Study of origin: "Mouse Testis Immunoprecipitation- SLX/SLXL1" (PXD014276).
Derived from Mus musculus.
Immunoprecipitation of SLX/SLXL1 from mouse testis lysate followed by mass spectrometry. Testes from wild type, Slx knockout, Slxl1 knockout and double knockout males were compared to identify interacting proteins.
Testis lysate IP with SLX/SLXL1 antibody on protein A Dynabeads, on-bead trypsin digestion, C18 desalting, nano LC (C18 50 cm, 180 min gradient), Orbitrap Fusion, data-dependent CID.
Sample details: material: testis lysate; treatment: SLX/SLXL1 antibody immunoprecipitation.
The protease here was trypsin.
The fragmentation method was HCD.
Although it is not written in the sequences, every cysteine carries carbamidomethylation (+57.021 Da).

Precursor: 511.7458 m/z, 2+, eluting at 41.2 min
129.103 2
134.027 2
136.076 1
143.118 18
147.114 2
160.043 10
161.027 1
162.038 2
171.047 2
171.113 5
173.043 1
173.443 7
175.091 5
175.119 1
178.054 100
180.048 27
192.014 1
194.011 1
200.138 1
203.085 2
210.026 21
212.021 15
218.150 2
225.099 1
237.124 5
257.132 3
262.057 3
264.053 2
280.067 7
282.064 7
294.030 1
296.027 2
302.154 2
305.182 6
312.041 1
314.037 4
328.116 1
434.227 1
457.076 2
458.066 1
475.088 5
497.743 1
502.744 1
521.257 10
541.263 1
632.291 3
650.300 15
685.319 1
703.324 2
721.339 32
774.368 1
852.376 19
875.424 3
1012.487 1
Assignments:
147.114: y1
218.150: y2
305.182: y3
434.227: y4
521.257: y5
650.300: y6
721.339: y7
852.376: y8
171.113: b2
302.154: b3
129.103: y1-H2O
200.138: y2-H2O
632.291: y6-H2O
703.324: y7-H2O
143.118: a2
502.744: prec-H2O²⁺
Candidates:
* GLMAESESAK, secure
Modifications: none
Formula: C41H71N11O17S
Calculated mass: 1021.4750 Da
Precursor mass error: +2.0 ppm
Intensity explained: 32%
From protein: Coiled-coil domain-containing protein 13 (Ccdc13, D3YV10)
Precursor neutral mass: 1021.477 Da
Order not shown by the fragments: G1-L2